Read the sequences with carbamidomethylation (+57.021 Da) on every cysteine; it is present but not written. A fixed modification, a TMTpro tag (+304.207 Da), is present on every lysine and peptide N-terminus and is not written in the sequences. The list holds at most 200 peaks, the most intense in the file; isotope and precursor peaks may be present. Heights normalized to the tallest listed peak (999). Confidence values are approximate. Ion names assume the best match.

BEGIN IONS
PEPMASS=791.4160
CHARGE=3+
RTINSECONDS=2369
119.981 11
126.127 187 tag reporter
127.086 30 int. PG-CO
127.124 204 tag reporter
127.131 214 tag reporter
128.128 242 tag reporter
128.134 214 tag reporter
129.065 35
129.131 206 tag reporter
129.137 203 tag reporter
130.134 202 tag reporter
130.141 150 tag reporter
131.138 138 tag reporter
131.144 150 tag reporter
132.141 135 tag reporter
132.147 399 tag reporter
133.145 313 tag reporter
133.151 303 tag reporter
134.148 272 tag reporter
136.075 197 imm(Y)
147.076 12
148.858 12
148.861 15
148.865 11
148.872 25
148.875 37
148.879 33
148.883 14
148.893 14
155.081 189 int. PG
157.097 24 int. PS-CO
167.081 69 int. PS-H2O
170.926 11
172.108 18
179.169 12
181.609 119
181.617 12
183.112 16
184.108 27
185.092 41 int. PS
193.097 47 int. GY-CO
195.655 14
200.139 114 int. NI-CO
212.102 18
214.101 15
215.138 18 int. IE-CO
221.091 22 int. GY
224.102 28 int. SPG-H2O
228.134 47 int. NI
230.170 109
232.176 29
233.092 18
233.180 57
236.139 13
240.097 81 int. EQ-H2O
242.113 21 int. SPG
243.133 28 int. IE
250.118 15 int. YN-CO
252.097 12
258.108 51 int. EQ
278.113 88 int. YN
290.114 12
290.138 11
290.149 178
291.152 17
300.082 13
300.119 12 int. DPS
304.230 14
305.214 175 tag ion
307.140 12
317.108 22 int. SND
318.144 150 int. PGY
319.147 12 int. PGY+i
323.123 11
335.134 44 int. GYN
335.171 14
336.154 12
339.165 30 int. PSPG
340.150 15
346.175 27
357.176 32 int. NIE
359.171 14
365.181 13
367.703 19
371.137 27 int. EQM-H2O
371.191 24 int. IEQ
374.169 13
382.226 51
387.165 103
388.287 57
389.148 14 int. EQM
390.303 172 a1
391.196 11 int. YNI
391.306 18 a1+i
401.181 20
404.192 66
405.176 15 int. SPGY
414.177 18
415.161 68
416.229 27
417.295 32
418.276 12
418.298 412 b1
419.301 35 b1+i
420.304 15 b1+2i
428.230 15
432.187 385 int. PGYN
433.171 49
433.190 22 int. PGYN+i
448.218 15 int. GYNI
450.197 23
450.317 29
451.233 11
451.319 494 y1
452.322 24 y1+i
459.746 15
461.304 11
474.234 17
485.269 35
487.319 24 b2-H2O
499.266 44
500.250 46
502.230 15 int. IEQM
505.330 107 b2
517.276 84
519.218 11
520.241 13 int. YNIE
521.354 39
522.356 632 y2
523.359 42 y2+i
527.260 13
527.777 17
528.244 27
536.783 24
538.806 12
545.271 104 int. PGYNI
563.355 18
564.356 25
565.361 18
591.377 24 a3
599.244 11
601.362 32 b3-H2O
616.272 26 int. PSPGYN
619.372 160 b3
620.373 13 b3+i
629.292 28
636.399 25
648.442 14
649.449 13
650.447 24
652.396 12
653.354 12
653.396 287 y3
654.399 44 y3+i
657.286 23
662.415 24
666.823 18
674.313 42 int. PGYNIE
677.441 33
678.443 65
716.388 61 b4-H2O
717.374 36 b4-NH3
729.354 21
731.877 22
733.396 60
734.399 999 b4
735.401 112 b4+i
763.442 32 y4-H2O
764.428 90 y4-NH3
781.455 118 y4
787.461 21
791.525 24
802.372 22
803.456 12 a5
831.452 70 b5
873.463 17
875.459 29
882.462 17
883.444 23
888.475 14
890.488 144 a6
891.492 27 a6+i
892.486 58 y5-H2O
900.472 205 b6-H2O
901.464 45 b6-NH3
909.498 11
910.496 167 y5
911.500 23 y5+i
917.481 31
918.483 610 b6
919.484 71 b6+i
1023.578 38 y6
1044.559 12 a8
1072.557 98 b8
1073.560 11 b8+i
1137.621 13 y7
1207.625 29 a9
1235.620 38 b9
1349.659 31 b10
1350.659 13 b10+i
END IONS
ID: ISNDPSPGYNIEQMAK
Est. probability: 99%
Modifications: only the fixed ones
Calculated mass: 2371.2339 Da
Cleavages seen: 14 of 15
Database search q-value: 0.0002
From protein: tRNA N6-adenosine threonylcarbamoyltransferase (OSGEP, Q9NPF4)
Organism: Homo sapiens
Residues the ladder does not order: P7-G8

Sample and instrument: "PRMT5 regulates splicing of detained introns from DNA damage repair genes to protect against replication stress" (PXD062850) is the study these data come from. Derived from Homo sapiens. Sample details: material: Merkel cell carcinoma cells. Proteolysis: trypsin. The peptide ions were fragmented by HCD; the mass spectrometer was Orbitrap Eclipse.